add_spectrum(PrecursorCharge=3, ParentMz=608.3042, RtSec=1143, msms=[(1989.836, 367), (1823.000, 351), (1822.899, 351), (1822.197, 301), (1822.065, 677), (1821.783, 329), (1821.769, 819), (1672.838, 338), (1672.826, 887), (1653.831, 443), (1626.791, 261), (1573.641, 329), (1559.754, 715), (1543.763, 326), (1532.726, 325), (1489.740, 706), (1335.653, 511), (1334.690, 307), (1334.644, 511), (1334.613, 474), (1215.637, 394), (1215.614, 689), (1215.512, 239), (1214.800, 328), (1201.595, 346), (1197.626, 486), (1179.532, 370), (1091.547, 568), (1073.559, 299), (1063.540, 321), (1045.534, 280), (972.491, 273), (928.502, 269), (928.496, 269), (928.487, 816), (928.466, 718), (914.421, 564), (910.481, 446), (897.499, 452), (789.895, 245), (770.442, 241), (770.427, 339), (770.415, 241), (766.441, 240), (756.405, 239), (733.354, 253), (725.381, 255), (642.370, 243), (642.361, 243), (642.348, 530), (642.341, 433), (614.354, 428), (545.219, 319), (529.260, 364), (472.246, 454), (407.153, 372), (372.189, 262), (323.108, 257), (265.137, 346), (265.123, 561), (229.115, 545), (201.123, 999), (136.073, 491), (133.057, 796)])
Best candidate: DISRGLQGTYQDVGSLN (99%)
Modifications: none | Calculated monoisotopic mass: 1821.8857 Da | Precursor error: +2.8 ppm | Intensity explained: 46% | Bonds covered: 9 of 16 | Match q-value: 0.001 | Protein match: B-cell antigen receptor complex-associated protein alpha chain (CD79A, P11912) | Taxon: Homo sapiens
Peak identities: 133.057: y(1), 136.073: imm(Y), 201.123: a(2), 229.115: b(2), 265.137: b(5)^2+, 372.189: y(4)-18, 407.153: internal-YQD, 472.246: b(4), 529.260: b(5), 614.354: a(6), 642.361: b(6), 770.415: b(7), 910.481: b(9)-18, 928.487: b(9), 1063.540: a(10), 1073.559: b(10)-18, 1091.547: b(10), 1201.595: b(11)-18, 1334.613: y(13)-17, 1334.644: b(12), 1335.653: b(12) iso1, 1489.740: y(14)-18, 1559.754: b(15)-18, 1672.826: b(16)-18, 1822.899: precursor

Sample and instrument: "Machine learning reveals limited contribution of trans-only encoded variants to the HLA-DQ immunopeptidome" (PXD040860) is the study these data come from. The material is from Homo sapiens. Recorded for this sample: run type: fraction series; strain: IHW09061; material: HLA-homozygous B lymphoblastoid cells; medium: RPMI with 15% fetal bovine serum and sodium pyruvate; extract: HLA-DQ-bound peptides (SPVL3 antibody affinity eluate); fraction: RP-HPLC fraction 20. Sample preparation did not include digestion with a protease. The mass spectrometer was TripleTOF 5600.